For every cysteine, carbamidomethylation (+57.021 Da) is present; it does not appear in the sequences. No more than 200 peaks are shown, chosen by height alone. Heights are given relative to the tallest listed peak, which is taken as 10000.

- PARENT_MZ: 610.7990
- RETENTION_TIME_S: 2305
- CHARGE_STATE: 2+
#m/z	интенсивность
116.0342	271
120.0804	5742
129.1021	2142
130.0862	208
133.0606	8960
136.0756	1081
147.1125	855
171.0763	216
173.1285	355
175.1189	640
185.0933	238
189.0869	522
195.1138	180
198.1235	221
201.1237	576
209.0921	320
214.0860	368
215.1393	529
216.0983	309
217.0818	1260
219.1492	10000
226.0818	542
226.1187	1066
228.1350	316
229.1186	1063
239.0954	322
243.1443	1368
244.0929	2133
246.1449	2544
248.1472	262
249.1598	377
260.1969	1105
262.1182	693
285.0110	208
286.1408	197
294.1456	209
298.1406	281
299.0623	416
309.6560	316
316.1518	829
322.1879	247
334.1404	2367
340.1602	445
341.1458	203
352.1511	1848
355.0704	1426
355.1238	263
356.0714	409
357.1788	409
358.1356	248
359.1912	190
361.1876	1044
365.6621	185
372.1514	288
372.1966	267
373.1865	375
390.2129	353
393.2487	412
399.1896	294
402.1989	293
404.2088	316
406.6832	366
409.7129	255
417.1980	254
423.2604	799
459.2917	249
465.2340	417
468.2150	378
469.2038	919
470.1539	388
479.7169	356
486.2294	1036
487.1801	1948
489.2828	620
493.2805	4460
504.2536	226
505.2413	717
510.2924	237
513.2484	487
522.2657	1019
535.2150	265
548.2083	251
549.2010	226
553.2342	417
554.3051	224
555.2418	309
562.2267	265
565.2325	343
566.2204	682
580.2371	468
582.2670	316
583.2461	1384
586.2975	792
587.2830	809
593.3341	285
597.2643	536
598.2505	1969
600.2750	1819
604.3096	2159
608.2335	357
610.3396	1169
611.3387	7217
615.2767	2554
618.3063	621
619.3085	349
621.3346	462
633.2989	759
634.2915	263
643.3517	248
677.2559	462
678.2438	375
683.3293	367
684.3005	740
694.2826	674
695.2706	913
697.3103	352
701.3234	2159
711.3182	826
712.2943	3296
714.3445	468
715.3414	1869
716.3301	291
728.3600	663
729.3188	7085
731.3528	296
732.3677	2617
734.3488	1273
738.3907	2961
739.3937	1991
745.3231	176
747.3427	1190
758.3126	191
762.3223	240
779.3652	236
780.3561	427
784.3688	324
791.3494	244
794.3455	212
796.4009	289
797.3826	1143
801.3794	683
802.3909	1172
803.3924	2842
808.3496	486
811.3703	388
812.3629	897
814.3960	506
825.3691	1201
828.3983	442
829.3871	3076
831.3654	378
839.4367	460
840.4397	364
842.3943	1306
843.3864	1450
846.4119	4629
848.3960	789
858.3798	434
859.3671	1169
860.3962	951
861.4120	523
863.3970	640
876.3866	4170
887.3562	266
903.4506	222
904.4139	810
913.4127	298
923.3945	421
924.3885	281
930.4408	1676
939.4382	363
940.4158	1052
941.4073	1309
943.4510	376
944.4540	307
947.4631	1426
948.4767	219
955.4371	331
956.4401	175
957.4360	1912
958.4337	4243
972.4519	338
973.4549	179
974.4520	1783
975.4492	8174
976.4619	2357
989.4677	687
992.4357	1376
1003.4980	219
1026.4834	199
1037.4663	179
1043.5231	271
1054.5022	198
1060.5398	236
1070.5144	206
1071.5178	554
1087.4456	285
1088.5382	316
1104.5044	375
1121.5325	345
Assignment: VFNKDQNEIN - 99%
Molecular formula: C52H81N15O19
Monoisotopic mass: 1219.5833 Da
Precursor error: +0.1 ppm
Intensity explained: 39%
Cleavages seen: 9 of 9
From protein: Hemocyanin C-terminal domain-containing protein (g.21748, A0A1B6F5E8)
Residues: 255-264
Peptide ends: one end was not made by the enzyme
Peak identities: [(133.0606, "y1"), (246.1449, "y2"), (974.4520, "y8"), (1121.5325, "y9"), (361.1876, "b3"), (489.2828, "b4"), (604.3096, "b5"), (732.3677, "b6"), (846.4119, "b7"), (975.4492, "b8"), (1088.5382, "b9"), (116.0342, "y1-NH3"), (228.1350, "y2-H2O"), (229.1186, "y2-NH3"), (357.1788, "y3-H2O"), (842.3943, "y7-H2O"), (843.3864, "y7-NH3"), (1104.5044, "y9-NH3"), (586.2975, "b5-H2O"), (587.2830, "b5-NH3"), (294.1456, "b5-NH3 2+"), (715.3414, "b6-NH3"), (828.3983, "b7-H2O"), (829.3871, "b7-NH3"), (957.4360, "b8-H2O"), (958.4337, "b8-NH3"), (479.7169, "b8-NH3 2+"), (1071.5178, "b9-NH3"), (219.1492, "a2"), (947.4631, "a8"), (1060.5398, "a9"), (216.0983, "int(DQ-CO)"), (243.1443, "int(NK)"), (244.0929, "int(DQ)"), (262.1182, "int(FN)"), (358.1356, "int(DQN)"), (372.1514, "int(QNE)"), (390.2129, "int(FNK)"), (486.2294, "int(NKDQ)"), (487.1801, "int(DQNE)"), (505.2413, "int(FNKD)"), (120.0804, "imm(F)")]

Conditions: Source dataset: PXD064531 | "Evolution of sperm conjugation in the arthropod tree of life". The sample: organism: Cuerna striata; material: spermatostyles (pooled from several males); extract: SDS-PAGE gel slice, in-gel tryptic digest; fraction: gel slice 2. Digest: trypsin. MS instrument: Orbitrap Fusion Lumos.